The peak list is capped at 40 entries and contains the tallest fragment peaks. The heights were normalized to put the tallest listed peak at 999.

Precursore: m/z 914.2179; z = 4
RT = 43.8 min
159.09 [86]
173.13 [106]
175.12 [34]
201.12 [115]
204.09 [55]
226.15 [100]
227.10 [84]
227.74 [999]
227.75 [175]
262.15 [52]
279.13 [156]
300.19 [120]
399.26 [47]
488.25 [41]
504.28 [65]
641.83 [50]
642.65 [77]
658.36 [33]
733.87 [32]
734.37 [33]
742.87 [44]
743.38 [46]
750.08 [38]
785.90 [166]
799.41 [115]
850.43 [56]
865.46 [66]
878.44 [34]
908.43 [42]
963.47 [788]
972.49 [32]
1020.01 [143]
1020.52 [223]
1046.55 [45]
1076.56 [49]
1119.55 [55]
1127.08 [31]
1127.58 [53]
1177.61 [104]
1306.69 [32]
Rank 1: TVVVQMGEGAAGTVTTLLPEEPAGALDLTGMRPESR, strong
Modified residues: none
Elemental formula: C155H261N43O54S2
Calculated mass: 3652.8440 Da
Error: -0.4 ppm
Intensity explained: 52%
Bond coverage: 16 of 35
Observed mass: 3652.842 Da
Residues the ladder does not order: T1-V2, Q5-M6, G7-A10, A11-V14, P19-E20, P22-D27, L28-R32, P33-E34
Ions assigned: 963.47: y18++ | 1020.52: y19++ M+1 | 785.90: y15++ | 1020.01: y19++ | 300.19: b3 | 201.12: b2 | 173.13: a2 | 1177.61: y22++ | 227.10: PE internal | 642.65: y18+++ | 850.43: y16++ | 1127.58: y21++ M+1 | 262.15: y2 | 1076.56: y20++ | 399.26: b4 | 1046.55: y9 | 488.25: y4 | 175.12: y1 | 658.36: b6 | 972.49: b10 | 1127.08: y21++

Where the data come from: Digest: trypsin. Fragmentation was carried out by HCD.